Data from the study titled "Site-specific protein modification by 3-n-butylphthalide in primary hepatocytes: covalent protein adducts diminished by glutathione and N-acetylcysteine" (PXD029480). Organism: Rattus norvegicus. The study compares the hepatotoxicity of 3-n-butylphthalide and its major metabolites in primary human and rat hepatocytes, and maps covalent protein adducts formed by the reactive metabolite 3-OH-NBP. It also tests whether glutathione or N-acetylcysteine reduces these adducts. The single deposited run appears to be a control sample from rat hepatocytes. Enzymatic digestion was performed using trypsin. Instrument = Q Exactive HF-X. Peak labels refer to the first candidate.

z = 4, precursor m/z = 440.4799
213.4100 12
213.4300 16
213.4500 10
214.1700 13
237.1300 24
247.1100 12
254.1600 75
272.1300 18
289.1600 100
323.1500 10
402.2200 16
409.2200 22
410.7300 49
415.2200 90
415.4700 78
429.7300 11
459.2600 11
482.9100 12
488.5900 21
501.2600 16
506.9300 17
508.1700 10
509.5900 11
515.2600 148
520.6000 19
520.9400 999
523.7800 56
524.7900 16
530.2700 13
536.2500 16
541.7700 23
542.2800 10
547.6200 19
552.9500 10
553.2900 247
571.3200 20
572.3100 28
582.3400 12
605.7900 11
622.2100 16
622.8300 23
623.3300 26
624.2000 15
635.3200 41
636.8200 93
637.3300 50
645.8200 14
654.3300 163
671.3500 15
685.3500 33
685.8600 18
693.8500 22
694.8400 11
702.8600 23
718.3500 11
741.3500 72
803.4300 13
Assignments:
- y2, 289.1600
- y4, 515.2600
- y6, 741.3500
- y9^2, 541.7700
- y10^2, 605.7900
- y11^2, 654.3300
- y12^3, 488.5900
- y13^3, 520.9400
- y14^3, 553.2900
- y14^4, 415.2200
- b11^2, 622.8300
- b12^2, 671.3500
- y2-NH3, 272.1300
- y11-NH3^2, 645.8200
- b9-NH3^2, 501.2600
- internal-PR, 254.1600
- y14^4+i, 415.4700
- b11^2+i, 623.3300
Rank 1: TPPRPQGQRPEPENR
Confidence in the match: very high, 99%
Other candidates: none found
Chemical formula: C73H119N27O24; Error: -0.9 ppm; Cleavages seen: 10 of 14; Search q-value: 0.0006; From protein: E3 ubiquitin-protein ligase RNF185 (Rnf185, Q568Y3); Position in protein: 106-120; Order not fixed by the main ion series: G7-R9, P10-E11, N14-R15